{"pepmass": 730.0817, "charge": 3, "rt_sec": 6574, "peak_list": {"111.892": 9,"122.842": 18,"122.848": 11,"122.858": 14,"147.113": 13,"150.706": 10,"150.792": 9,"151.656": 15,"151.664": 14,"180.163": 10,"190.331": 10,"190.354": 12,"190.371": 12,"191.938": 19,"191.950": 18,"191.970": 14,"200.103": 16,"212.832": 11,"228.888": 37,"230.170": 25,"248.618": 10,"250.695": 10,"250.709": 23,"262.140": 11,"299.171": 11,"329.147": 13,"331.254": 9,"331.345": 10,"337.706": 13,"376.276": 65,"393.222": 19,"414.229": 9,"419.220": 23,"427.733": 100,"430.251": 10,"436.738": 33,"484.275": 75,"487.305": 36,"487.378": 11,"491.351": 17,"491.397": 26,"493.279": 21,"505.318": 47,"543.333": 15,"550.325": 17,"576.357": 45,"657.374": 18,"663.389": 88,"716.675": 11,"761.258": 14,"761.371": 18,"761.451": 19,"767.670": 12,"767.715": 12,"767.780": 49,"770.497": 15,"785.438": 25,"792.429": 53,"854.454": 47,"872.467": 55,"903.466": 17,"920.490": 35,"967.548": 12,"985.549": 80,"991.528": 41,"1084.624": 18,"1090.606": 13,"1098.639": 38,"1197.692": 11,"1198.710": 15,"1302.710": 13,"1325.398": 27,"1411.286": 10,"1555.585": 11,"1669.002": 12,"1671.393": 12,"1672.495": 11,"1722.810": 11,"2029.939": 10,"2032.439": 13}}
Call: [+229.1629]-EALNQSIIVAQESAEK[+229.1629]
Chance of being right: 99%
PTMs: a TMT 6/10/11-plex tag on the N-terminus and a TMT 6/10/11-plex tag on K16
Calculated monoisotopic mass: 2187.2153 Da
Measured neutral mass: 2187.223 Da
Peaks accounted for: y1 at 376.276 | y2 at 505.318 | y3 at 576.357 | y4 at 663.389 | y5 at 792.429 | y6 at 920.490 | y7 at 991.528 | y8 at 1090.606 | b2 at 430.251 | b3 at 543.333 | b4 at 657.374 | b5 at 785.438 | b6 at 872.467 | b7 at 985.549 | b8 at 1098.639 | y2-H2O at 487.305 | y6-NH3 at 903.466 | b6-H2O at 854.454 | b7-H2O at 967.548 | AQ internal at 200.103 | ALN internal at 299.171 | AQE internal at 329.147 | cleaved tag at 230.170

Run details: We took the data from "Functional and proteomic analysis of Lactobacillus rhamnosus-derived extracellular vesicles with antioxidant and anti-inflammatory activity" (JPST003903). The biological material was derived from Lacticaseibacillus rhamnosus. Recorded for this sample: strain: BS-Pro-8 (KCTC 15876BP); material: bacterial vesicles (extracellular vesicles and cell-derived vesicles, pooled); method: TMT 6-plex, nano-LC C18, Orbitrap Exploris 480; tmt channels: extracellular vesicles and cell-derived vesicles. Protease used: trypsin. Fragmentation method: HCD.